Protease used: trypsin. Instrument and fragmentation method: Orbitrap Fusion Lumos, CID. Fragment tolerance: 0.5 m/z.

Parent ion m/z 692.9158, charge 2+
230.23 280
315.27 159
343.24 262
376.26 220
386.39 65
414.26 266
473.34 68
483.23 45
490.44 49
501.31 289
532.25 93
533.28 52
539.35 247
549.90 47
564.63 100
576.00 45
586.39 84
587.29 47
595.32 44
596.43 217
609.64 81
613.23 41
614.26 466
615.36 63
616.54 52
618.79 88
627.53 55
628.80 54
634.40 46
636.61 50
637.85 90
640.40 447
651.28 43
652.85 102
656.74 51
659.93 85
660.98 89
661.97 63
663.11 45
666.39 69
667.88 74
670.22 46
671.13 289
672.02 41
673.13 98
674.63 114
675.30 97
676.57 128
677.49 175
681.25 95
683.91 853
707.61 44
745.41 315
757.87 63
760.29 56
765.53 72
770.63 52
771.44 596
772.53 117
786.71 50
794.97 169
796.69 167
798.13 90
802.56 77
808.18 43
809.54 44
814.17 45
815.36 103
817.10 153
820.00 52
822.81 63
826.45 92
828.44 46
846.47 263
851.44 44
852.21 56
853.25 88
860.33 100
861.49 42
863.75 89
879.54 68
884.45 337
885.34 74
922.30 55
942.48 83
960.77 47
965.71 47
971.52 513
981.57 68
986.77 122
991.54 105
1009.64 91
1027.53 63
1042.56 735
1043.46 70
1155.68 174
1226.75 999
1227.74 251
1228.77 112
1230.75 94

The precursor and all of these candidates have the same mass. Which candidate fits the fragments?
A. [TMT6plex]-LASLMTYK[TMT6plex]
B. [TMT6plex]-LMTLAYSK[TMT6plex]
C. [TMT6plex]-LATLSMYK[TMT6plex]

[TMT6plex]-LASLMTYK[TMT6plex], option A.

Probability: 0.99
Peak assignments: a1 (315.27), b1 (343.24), y1 (376.26), b2 (414.26), a3 (473.34), b3-H2O (483.23), b3 (501.31), y2 (539.35), a4 (586.39), b4-H2O (596.43), b4 (614.26), b4 M+1 (615.36), y3 (640.40), parent-H2O(2+) (683.91), b5 (745.41), y4 (771.44), y4 M+1 (772.53), b6-H2O (828.44), b6 (846.47), y5 (884.45), y5 M+1 (885.34), y6 (971.52), a7 (981.57), b7-H2O (991.54), b7 (1009.64), y7 (1042.56), y7 M+1 (1043.46)